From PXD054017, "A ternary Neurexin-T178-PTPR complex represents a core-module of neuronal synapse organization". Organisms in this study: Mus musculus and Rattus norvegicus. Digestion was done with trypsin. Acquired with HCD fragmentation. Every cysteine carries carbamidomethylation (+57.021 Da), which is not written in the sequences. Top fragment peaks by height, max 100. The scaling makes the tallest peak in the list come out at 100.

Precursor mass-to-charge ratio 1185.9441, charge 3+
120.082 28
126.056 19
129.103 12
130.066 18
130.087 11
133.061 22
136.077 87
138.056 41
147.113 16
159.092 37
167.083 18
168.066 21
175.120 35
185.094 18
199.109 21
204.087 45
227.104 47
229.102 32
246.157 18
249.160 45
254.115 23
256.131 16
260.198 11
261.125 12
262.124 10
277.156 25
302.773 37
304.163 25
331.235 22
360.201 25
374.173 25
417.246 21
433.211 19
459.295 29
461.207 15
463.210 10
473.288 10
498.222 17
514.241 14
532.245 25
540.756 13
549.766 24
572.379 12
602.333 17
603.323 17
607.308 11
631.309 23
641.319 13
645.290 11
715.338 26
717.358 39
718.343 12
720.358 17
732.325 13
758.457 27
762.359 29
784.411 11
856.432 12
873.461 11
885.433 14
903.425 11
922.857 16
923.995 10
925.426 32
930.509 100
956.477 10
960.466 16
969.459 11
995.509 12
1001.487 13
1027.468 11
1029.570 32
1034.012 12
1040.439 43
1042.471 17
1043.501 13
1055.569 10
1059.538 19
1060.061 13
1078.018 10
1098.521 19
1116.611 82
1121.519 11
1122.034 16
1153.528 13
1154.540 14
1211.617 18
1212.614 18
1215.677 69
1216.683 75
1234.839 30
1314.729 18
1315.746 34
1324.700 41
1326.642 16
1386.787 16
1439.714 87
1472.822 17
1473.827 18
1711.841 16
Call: TGPESSRPNTALLDPSSPEFSAVVSVGDWLQAIK
Probability: 0.99
Elemental formula: C157H247N41O53 | Share of listed intensity explained: 45% | Species: Rattus norvegicus | Precursor neutral mass: 3554.810 Da
What each peak is: {"120.082": "imm. F", "129.103": "y1-H2O", "130.087": "y1-NH3", "147.113": "y1", "159.092": "imm. W", "256.131": "b3", "260.198": "y2", "331.235": "y3", "374.173": "internal PEF", "459.295": "y4", "461.207": "internal SPEF", "498.222": "internal PSSPE", "514.241": "b10++", "532.245": "internal PEFSA", "540.756": "b11-H2O++", "549.766": "b11++", "572.379": "y5", "631.309": "internal PEFSAV", "645.290": "internal PSSPEF", "715.338": "b7", "720.358": "b14++", "758.457": "y6", "930.509": "y8", "960.466": "b19-NH3++", "1027.468": "b10", "1029.570": "y9", "1098.521": "b11", "1116.611": "y10", "1121.519": "b22++", "1211.617": "b12", "1212.614": "b12 13C", "1215.677": "y11", "1216.683": "y11 13C", "1314.729": "y12", "1324.700": "b13", "1439.714": "b14", "1472.822": "y14", "1473.827": "y14 13C"}